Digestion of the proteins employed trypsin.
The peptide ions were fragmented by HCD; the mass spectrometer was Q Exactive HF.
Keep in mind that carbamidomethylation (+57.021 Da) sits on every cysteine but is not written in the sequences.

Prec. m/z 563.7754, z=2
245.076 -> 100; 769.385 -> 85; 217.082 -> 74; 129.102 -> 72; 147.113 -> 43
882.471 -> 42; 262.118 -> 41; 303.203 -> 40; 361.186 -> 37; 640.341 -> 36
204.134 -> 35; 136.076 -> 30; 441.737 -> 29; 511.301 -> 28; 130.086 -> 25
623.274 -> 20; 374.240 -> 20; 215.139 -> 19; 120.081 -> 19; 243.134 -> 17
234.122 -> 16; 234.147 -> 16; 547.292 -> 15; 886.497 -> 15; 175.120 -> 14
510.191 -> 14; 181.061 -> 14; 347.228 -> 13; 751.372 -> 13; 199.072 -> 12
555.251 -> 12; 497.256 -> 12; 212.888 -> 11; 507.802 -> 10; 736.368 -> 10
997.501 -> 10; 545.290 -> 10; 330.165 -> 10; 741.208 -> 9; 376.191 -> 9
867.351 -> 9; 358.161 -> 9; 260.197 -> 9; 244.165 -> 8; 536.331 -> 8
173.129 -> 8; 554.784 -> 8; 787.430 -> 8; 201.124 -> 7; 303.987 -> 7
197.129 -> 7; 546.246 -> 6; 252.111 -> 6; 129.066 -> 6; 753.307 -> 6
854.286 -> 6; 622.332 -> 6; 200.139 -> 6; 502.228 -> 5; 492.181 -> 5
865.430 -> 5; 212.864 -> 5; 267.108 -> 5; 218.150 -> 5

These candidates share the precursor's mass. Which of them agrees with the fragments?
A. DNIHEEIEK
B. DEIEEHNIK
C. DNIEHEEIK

Option: B; peptide: DEIEEHNIK. Count the b and y ions that match: 1 for A, 12 for B and 3 for C.

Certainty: 0.99
Marked peaks: b2 (245.08), y6 (769.39), a2 (217.08), y1-H2O (129.10), y1 (147.11), y7 (882.47), y5 (640.34), y7^2 (441.74), y4 (511.30), y1-NH3 (130.09), y3 (374.24), internal EI-CO (215.14), internal EI (243.13), internal EEHN (510.19), y6-H2O (751.37), y8-H2O^2 (497.26), a3 (330.17), y6-H2O^2 (376.19), b7 (867.35), b3 (358.16), y2 (260.20), internal HN (252.11), b6 (753.31), y5-H2O (622.33), internal EH (267.11)